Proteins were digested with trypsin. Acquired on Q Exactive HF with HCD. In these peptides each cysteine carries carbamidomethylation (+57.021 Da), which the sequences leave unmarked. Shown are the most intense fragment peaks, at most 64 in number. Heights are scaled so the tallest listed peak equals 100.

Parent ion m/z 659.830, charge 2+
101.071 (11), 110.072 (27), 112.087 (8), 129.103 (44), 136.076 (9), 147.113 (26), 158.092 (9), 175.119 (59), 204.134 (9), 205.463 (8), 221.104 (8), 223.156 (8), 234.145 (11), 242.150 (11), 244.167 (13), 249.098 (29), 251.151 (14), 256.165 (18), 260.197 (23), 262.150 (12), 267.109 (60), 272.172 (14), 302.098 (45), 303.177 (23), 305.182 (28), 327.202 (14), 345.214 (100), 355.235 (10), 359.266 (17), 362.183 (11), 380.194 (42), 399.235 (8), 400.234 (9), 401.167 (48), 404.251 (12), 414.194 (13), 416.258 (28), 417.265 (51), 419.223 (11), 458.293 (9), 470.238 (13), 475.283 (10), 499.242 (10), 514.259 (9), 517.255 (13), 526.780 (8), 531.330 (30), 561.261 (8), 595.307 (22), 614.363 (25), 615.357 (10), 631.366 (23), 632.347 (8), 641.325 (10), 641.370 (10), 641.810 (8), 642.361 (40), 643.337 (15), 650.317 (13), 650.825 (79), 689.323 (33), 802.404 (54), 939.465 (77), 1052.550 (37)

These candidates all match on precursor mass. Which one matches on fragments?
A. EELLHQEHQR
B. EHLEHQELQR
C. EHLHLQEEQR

Answer: C
Matched ions (b and y): 3 for A, 10 for B and 13 for C.

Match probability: 99%
Fragment annotation:
101.071 → immonium Q
110.072 → immonium H
112.087 → immonium R-17
158.092 → y1-17
175.119 → y1
223.156 → internal HL-28
242.150 → internal LQ
249.098 → b2-18
251.151 → internal HL
267.109 → b2
303.177 → y2
362.183 → b3-18
380.194 → b3
470.238 → y7^2+
499.242 → b4-18
517.255 → b4
526.780 → y8^2+
561.261 → y4
595.307 → y9^2+
650.825 → precursor-18^2+
689.323 → y5
802.404 → y6
939.465 → y7
1052.550 → y8